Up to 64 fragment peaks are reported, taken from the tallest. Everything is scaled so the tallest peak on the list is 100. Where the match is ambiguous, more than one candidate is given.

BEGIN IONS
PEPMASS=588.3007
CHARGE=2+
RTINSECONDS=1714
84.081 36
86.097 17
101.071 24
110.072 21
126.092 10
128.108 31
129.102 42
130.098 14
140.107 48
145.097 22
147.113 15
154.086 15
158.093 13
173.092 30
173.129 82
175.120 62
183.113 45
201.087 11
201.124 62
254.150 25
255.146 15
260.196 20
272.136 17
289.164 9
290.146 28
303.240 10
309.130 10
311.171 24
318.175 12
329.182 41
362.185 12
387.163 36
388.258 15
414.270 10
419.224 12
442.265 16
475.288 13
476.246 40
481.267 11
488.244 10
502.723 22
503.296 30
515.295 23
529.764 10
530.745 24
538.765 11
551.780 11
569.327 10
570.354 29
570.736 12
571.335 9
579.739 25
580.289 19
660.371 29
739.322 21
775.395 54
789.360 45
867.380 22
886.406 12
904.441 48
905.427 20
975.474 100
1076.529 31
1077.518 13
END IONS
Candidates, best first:
1) VTAEDK[+56.0262]GTGNK, strong
Chemical formula: C48H82N14O20; Error: +3.3 ppm; Intensity explained: 41%; Bonds covered: 9 of 10; Measured neutral mass: 1174.587 Da; Order not shown by the fragments: G9-N10
Assigned peaks: 84.08 imm K-NH3 | 129.10 y1-H2O | 147.11 y1 | 173.13 a2 | 183.11 b2-H2O | 201.12 b2 | 254.15 b3-H2O | 318.18 y3 | 419.22 y4 | 476.25 y5 | 488.24 y9^2 | 529.76 y10-H2O^2 | 538.77 y10^2 | 660.37 y6 | 775.40 y7 | 904.44 y8 | 975.47 y9 | 1076.53 y10

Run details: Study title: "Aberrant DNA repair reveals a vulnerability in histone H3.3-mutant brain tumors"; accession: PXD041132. Sample: Homo sapiens. Sample conditions: strain: U2OS; material: cells (histone gel bands from total extract). Cleaved with trypsin. The instrument was Q Exactive HF, and the fragmentation method was HCD.